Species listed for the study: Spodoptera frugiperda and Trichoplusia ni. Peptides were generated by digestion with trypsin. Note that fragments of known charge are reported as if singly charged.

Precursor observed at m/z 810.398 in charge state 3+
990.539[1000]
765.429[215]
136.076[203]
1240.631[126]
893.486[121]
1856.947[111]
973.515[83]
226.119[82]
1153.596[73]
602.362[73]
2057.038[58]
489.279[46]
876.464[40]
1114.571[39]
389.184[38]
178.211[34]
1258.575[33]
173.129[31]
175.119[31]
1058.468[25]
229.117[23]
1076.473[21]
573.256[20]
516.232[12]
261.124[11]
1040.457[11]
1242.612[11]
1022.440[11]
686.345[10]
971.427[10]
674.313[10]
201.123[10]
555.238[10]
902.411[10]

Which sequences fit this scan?
LDTGPTTTDSSLSYPQYLNTVR [99%]

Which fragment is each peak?
y1 at 175.119, y4 at 489.279, y5 at 602.362, y6 at 765.429, y7 at 893.486, y8 at 990.539, y9 at 1153.596, y10 at 1240.631, b2 at 229.117, b9 at 902.411, b11 at 1076.473, y7-NH3 at 876.464, y8-NH3 at 973.515, b10-H2O at 971.427, b11-H2O at 1058.468, b13-H2O at 1258.575, a2 at 201.123, int(PQ) at 226.119, int(YP) at 261.124, int(YPQ) at 389.184, int(PTTTD) at 516.232, imm. Y at 136.076